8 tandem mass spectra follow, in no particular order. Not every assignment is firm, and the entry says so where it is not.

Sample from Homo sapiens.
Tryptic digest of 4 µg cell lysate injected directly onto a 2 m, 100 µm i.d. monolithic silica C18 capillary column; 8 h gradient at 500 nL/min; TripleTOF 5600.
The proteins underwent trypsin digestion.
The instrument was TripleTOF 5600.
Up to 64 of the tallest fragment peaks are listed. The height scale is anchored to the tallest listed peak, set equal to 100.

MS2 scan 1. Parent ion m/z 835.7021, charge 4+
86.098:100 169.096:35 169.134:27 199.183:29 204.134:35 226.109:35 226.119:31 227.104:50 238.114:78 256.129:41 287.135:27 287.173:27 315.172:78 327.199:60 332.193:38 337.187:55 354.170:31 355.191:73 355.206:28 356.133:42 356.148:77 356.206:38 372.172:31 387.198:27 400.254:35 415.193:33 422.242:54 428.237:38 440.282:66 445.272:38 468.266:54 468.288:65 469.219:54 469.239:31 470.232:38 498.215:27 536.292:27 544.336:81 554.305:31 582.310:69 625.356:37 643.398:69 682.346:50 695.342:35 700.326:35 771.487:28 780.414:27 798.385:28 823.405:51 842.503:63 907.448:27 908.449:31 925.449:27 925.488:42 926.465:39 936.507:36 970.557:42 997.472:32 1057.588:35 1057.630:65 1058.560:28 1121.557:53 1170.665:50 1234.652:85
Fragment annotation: imm L/I (86.098); y(2)+ (204.134); internal PAS (256.129); internal SQA (287.135); b(4)+ (315.172); internal QVV (327.199); y(3)+ (332.193); internal EEL (372.172); internal SQAQ (415.193); internal QVVL (440.282); y(4)+ (445.272); y(5)+ (544.336); internal PEELI (582.310); y(6)+ (643.398); b(8)-H2O+ (682.346); y(7)+ (771.487); y(8)+ (842.503); b(10)-H2O+ (907.448); b(10)-NH3+ (908.449); b(10)+ (925.488); y(9)+ (970.557); y(10)+ (1057.588); y(11)+ (1170.665); b(13)+ (1234.652)
First choice: GSGLLGSQPQPVIPASVIPEELISQAQVVLQGK (prob. 0.90)
Modified residues: none | Elemental formula: C149H251N39O47 | Calculated monoisotopic mass: 3338.8450 Da | Cleavages seen: 13 of 32

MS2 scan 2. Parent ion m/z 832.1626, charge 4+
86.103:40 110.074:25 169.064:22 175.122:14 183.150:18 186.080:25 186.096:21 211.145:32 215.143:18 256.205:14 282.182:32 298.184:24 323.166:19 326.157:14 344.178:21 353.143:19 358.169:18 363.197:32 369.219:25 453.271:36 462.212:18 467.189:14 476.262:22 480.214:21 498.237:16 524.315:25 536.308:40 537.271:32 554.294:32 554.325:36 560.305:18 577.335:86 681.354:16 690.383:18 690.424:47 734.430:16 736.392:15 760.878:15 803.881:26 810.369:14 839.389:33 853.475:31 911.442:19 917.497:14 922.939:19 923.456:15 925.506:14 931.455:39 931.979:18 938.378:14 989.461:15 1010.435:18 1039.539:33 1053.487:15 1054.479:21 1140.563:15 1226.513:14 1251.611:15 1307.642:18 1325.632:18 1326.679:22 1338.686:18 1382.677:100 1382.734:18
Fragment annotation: internal PLA (282.182); internal LET (344.178); b(4)-NH3+ (353.143); y(3)+ (363.197); internal PLLE (453.271); b(6)-NH3+ (537.271); b(6)+ (554.294); y(5)-NH3+ (560.305); y(5)+ (577.335); y(6)+ (690.424); y(15)++ (803.881); y(7)+ (853.475); y(18)-NH3++ (922.939); y(18)++ (931.455); y(9)+ (1039.539); y(20)++ (1053.487); y(11)-NH3+ (1251.611); y(12)-H2O+ (1307.642); y(13)+ (1382.677)
First choice: GQSPLAPLLETLEDPSASHGGQTDAYLTLTSR (prob. 0.90)
Modified residues: none | Elemental formula: C143H229N39O52 | Calculated monoisotopic mass: 3324.6474 Da | Cleavages seen: 10 of 31

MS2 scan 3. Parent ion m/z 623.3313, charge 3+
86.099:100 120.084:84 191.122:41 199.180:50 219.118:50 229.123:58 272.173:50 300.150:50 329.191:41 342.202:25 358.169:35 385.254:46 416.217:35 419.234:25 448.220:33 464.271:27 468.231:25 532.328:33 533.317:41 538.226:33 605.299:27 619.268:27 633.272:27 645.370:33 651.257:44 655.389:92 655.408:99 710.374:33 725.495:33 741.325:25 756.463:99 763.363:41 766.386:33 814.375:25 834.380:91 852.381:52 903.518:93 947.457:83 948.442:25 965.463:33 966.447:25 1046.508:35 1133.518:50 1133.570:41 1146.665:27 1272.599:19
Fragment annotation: b(3)+ (300.150); y(6)+ (655.408); y(7)+ (756.463); b(8)-H2O+ (834.380); b(8)+ (852.381); y(8)+ (903.518); b(9)-H2O+ (947.457); b(9)-NH3+ (948.442); b(9)+ (965.463)
First choice: IADFGFSNLFTPGQLLK (prob. 0.90)
Modified residues: none | Elemental formula: C89H134N20O24 | Calculated monoisotopic mass: 1866.9880 Da | Cleavages seen: 5 of 16

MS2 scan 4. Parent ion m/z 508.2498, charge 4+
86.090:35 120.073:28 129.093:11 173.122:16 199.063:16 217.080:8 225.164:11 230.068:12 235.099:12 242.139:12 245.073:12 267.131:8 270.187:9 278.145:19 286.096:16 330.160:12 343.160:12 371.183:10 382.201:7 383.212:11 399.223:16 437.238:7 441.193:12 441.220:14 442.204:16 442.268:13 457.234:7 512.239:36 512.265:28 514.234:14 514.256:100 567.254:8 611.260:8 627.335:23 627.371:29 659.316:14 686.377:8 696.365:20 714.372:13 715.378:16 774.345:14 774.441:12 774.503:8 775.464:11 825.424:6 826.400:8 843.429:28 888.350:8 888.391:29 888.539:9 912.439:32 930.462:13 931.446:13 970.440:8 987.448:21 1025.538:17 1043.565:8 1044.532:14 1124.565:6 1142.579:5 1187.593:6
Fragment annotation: internal SE (217.080); internal ED (245.073); b(2)+ (270.187); y(5)++ (330.160); b(3)-NH3+ (382.201); y(3)+ (441.220); b(4)+ (514.256); b(5)+ (627.335); y(5)+ (659.316); a(6)+ (686.377); b(6)-H2O+ (696.365); b(6)+ (714.372); y(6)+ (774.345); b(7)-H2O+ (825.424); b(7)-NH3+ (826.400); b(7)+ (843.429); y(7)+ (888.391); b(8)-H2O+ (912.439); b(8)+ (930.462); y(8)-NH3+ (970.440); y(8)+ (987.448); b(9)-H2O+ (1025.538); b(10)-H2O+ (1124.565); b(10)+ (1142.579); y(10)+ (1187.593)
First choice: RLEDLSESIVNDFAYMK (prob. 0.99)
Modified residues: none | Elemental formula: C89H140N22O30S | Calculated monoisotopic mass: 2028.9826 Da | Cleavages seen: 11 of 16

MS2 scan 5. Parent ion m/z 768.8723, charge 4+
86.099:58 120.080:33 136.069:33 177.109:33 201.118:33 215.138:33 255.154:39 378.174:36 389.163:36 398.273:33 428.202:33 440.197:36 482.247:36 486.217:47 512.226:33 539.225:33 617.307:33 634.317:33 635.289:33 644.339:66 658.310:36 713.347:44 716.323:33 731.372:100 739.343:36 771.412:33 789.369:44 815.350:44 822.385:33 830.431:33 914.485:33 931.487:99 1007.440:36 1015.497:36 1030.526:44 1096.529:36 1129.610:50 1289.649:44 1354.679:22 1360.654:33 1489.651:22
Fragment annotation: y(6)+ (644.339); y(7)+ (731.372); y(9)+ (931.487); y(11)+ (1129.610); y(12)+ (1289.649)
First choice: MGVEAVMALLEGTPDTPAC(+57.02)VVSLSGNQAVR (prob. 0.60)

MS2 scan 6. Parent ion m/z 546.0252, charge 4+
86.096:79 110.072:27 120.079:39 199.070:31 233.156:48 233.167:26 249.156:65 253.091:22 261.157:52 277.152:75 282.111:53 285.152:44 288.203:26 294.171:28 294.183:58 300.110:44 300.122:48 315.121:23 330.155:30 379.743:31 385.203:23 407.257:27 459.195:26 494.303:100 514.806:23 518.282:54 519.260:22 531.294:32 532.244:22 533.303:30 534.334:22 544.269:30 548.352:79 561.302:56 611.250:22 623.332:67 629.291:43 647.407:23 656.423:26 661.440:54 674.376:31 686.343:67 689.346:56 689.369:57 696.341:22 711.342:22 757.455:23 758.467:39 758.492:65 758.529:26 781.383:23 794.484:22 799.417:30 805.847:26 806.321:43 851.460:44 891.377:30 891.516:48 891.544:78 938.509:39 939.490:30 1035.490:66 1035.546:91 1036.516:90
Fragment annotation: imm L/I (86.096); imm F (120.079); a(2)+ (249.156); b(2)+ (277.152); internal PSD-H2O (282.111); y(2)+ (294.183); internal PSD (300.122); y(4)+ (494.303); b(5)-NH3+ (544.269); b(5)+ (561.302); y(5)+ (623.332); b(6)+ (674.376); y(7)+ (851.460); y(9)+ (1035.546)
First choice: LYIGNLSENAAPSDLESIFK (prob. 0.90)
Modified residues: none | Elemental formula: C98H153N23O33 | Calculated monoisotopic mass: 2180.1001 Da | Cleavages seen: 8 of 19

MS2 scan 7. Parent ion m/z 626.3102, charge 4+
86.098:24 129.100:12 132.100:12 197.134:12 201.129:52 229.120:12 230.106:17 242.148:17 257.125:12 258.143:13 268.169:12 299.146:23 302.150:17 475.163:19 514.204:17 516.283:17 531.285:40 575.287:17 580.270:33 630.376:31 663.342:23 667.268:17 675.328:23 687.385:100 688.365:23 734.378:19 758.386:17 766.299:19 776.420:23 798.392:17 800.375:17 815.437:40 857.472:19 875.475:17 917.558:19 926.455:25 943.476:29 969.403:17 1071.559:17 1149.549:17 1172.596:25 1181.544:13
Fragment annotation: imm L/I (86.098); internal VE (229.120); internal LQ (242.148); internal QQ (257.125); b(3)-H2O+ (302.150); b(5)-H2O+ (516.283); y(4)+ (531.285); b(6)+ (663.342); y(6)+ (687.385); b(7)+ (776.420); y(7)+ (815.437); b(8)-H2O+ (857.472); b(8)+ (875.475); y(8)-NH3+ (926.455); y(9)+ (1071.559); y(10)+ (1172.596)
First choice: FATLTELVEYYTQQQGVLQDR (prob. 0.90)
Modified residues: none | Elemental formula: C112H172N28O37 | Calculated monoisotopic mass: 2501.2438 Da | Cleavages seen: 8 of 20

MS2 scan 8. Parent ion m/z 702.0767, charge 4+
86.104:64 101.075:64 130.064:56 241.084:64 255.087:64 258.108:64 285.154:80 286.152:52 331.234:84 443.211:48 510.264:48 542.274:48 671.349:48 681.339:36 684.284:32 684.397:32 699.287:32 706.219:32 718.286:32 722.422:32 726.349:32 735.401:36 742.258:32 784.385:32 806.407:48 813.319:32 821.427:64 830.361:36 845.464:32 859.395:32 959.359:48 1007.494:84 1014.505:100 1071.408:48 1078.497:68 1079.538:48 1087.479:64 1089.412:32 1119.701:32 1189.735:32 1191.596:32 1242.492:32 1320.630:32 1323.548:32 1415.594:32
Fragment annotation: y(3)+ (331.234); b(6)-NH3+ (684.284); b(7)-NH3+ (813.319); b(7)+ (830.361); y(8)+ (1007.494); b(9)-NH3+ (1071.408); y(10)+ (1191.596); y(11)+ (1320.630)
First choice: SLQENEEEEIGNLELAWDM(+15.99)LDLAK (prob. 0.60)